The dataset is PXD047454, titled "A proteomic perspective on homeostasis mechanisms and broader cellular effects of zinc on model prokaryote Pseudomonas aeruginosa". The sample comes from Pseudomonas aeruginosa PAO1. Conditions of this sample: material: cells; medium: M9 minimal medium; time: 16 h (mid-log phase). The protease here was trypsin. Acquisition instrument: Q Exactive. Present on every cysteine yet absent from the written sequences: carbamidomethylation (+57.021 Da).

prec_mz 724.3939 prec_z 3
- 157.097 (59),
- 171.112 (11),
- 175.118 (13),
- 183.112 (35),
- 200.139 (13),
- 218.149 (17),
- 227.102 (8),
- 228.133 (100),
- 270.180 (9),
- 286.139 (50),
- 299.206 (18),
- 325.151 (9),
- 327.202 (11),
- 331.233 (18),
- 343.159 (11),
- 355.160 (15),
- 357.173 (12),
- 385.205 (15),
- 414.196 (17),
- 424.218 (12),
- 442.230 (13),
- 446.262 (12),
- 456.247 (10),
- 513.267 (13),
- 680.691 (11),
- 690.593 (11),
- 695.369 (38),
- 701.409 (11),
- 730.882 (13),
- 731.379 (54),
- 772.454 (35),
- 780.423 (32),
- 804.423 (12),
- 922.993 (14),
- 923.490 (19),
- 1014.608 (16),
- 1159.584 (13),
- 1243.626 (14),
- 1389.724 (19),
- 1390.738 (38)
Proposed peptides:
1. VGAVDAVVAPEQLQAAALDLAK with a sodium ion in place of a proton (+21.982 Da); the site is not settled: fairly confident
Species: Pseudomonas aeruginosa
Fragment assignments: y2 (218.149) | y3 (331.233) | y4 (446.262) | y7 (701.409) | y8 (772.454) | y13 (1389.724) | y13++ (695.369) | y14++ (730.882) | y15++ (780.423) | y18++ (922.993) | b2 (157.097) | b3 (228.133) | b4 (327.202) | b5 (442.230) | b6 (513.267) | b5-H2O (424.218) | a3 (200.139) | a4 (299.206) | internal AV (171.112) | internal AVV (270.180) | internal AVD (286.139) | internal GAVD (343.159) | internal AVDA (357.173) | internal VDAV (385.205) | y18++ 13C (923.490)